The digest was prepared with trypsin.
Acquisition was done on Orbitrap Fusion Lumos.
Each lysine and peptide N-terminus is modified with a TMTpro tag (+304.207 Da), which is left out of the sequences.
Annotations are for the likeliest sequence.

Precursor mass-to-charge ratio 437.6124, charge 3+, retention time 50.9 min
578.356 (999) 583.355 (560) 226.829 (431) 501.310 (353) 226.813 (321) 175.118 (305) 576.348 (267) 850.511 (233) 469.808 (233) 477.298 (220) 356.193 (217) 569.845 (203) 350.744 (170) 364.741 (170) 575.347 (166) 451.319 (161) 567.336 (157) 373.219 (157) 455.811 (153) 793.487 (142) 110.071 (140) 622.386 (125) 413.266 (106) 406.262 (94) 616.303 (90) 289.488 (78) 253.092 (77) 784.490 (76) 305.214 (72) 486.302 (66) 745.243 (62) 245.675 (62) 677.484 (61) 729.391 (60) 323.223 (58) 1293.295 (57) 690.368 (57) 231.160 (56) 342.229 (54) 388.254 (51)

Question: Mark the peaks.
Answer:
m/z 175.118: y1
m/z 373.219: y3
m/z 486.302: y4
m/z 583.355: y5
m/z 793.487: y7
m/z 850.511: y8
m/z 231.160: b1++
m/z 364.741: b4++
m/z 413.266: b5++
m/z 469.808: b6++
m/z 356.193: y3-NH3
m/z 501.310: b2-NH3
m/z 305.214: intact tag

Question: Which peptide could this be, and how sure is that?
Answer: RGPIPLPTR
Reliability: high, 99%